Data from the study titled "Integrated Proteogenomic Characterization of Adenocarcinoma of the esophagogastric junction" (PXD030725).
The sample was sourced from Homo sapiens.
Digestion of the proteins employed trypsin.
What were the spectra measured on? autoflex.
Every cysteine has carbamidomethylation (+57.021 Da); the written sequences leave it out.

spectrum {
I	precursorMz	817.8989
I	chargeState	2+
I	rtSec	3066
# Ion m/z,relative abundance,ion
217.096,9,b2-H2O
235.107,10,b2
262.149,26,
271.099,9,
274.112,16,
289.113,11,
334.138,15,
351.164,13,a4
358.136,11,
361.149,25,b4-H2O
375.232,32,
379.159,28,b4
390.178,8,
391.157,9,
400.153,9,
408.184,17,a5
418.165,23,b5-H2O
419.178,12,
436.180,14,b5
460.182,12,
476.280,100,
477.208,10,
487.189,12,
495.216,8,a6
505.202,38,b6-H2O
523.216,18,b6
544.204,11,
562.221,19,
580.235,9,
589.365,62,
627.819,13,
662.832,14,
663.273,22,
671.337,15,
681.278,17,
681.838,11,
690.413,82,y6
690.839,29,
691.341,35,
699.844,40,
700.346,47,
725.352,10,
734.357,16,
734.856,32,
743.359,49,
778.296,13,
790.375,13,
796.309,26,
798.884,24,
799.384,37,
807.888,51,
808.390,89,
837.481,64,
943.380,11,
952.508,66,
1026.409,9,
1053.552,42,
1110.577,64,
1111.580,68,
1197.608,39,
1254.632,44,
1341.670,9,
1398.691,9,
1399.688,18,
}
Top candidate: FSGSGSATSYSLTITR, probability 0.90
Modifications: none
Elemental formula: C70H111N19O26
Mass error: -7.0 ppm
Measured neutral mass: 1633.783 Da
Residues the ladder does not order: F1-S2, G3-S4, A7-Y10, S11-R16